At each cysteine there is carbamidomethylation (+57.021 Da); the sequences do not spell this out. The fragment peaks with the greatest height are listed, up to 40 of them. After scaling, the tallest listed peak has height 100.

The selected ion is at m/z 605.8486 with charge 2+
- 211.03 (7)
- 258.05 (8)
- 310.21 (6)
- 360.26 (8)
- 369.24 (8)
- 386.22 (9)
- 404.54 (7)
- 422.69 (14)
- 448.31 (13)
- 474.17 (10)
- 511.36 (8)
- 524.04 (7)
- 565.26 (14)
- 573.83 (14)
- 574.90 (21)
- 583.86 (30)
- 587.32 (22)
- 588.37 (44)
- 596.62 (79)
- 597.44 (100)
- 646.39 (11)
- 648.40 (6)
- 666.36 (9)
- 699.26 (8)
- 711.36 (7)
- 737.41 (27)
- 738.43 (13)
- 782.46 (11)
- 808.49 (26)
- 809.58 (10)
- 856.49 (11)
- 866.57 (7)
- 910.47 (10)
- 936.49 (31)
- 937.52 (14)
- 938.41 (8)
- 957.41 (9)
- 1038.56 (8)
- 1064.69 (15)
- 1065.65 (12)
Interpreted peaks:
474.17: y4
646.39: y6 +TA
856.49: y8 +PL
957.41: y9 +T
565.26: b5
666.36: b6 +T
737.41: b7 +A
369.24: b7++
808.49: b8 +A
936.49: b9 +Q
1064.69: b10 +Q
258.05: y2-NH3
386.22: y3-NH3
648.40: b6-H2O
596.62: precursor-H2O++
738.43: b7 isotope
809.58: b8 isotope
937.52: b9 isotope
1065.65: b10 isotope
ID: (+26)-ARTPLTAAQQK
Est. probability: 55%
Close rivals: none in contention
Observed mass: 1209.683 Da

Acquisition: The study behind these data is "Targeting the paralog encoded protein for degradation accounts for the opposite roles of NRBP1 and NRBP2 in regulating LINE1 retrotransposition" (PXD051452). The sample was taken from Homo sapiens. Recorded for this sample: strain: MCF-7; material: cells; extract: immunoprecipitate, in-gel trypsin digest. Enzyme used for proteolysis: trypsin. Fragment m/z values are accurate only to about 0.5.